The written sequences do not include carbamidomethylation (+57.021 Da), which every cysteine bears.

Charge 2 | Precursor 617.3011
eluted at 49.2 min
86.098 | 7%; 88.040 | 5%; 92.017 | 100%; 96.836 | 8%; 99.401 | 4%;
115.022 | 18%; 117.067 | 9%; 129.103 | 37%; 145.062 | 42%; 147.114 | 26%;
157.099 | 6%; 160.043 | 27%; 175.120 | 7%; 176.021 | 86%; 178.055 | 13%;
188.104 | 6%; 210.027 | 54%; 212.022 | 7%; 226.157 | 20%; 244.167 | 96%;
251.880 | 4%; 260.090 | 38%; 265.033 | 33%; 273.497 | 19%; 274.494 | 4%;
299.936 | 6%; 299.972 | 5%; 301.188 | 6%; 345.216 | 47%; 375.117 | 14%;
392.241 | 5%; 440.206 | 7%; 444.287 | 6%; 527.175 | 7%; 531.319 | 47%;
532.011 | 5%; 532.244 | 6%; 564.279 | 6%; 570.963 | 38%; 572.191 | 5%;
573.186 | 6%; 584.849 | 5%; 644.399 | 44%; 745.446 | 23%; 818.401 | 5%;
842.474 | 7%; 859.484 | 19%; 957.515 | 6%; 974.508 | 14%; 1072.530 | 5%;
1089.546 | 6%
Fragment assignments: 86.098 immonium L/I, 88.040 immonium D, 117.067 a(2), 129.103 y(1)-H2O, 145.062 b(2), 147.114 y(1), 226.157 y(2)-H2O, 244.167 y(2), 260.090 b(3), 345.216 y(3), 375.117 b(4), 444.287 y(4), 531.319 y(5), 572.191 b(6)-H2O, 573.186 b(6)-NH3, 644.399 y(6), 745.446 y(7), 842.474 y(8)-NH3, 859.484 y(8), 974.508 y(9), 1072.530 y(10)-NH3, 1089.546 y(10)
ID: SGDDNTLSVTPK (prob. 99%)
Modified residues: none
Formula: C50H84N14O22
Explained intensity: 51%
Bonds covered: 10 of 11

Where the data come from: The proteins were cleaved with trypsin. Instrument used: Q Exactive.